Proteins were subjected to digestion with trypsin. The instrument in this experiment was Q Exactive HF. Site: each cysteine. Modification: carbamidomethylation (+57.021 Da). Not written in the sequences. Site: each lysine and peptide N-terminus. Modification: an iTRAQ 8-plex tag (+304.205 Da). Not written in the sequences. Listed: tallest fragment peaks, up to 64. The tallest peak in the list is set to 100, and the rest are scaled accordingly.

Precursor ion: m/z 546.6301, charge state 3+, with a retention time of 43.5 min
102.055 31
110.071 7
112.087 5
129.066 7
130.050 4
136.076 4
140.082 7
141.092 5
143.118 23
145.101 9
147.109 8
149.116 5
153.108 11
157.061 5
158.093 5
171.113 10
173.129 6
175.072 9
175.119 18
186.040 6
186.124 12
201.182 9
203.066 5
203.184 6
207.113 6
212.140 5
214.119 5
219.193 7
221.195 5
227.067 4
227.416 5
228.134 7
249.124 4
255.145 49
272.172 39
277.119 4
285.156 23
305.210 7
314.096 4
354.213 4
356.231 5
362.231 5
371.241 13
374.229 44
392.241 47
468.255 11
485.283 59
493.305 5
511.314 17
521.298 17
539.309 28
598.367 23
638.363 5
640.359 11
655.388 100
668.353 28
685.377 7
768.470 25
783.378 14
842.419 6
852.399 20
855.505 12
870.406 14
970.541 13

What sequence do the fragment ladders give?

Converting the precursor at m/z 546.6301 (3+) to neutral mass gives 1636.868 Da.

y ions in order from the C-terminus, measured from water plus a proton (19.018):
y1 175.119: +156.101 = R
y2 272.172: +97.053 = P
y3 371.241: +99.069 = V
y4 485.283: +114.042 = N
y5 598.367: +113.084 = L/I
y6 655.388: +57.021 = G
y7 768.470: +113.082 = L/I
y8 855.505: +87.035 = S
y9 970.541: +115.036 = perhaps D
Subtracting the last y ion from MH+: 667.33 = a gap of unknown composition

b series, read from the N-terminus, starting from a proton (1.007):
b1 392.241: +391.234 = S with the terminal +304.21
b2 539.309: +147.068 = F
b3 668.353: +129.044 = E
b4 783.378: +115.025 = perhaps D
b5 870.406: +87.028 = S

Putting the steps together: SFE<115.025>SLGLNVPR. This is not a full sequence. L stands for leucine or isoleucine, which have the same mass.

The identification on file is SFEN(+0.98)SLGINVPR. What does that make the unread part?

115.025: N(+0.98), 115.027 by calculation
Its calculated mass is 1636.873 Da, and the precursor gives 1636.868.

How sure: 99%
Fragment annotation:
175.12	y1
272.17	y2
371.24	y3
186.12	y3++
485.28	y4
598.37	y5
655.39	y6
768.47	y7
855.51	y8
970.54	y9
392.24	b1
539.31	b2
668.35	b3
783.38	b4
870.41	b5
158.09	y1-NH3
255.15	y2-NH3
354.21	y3-NH3
468.26	y4-NH3
638.36	y6-NH3
521.30	b2-H2O
852.40	b5-H2O
511.31	a2
640.36	a3
842.42	a5
143.12	int(LG-CO)
171.11	int(LG)
175.07	int(N(+0.98)S-CO)
203.07	int(N(+0.98)S)
214.12	int(NV)
228.13	int(IN)
249.12	int(FE-CO)
277.12	int(FE)
285.16	int(GIN)
102.06	imm(E)
112.09	imm(R-NH3)
305.21	cleaved tag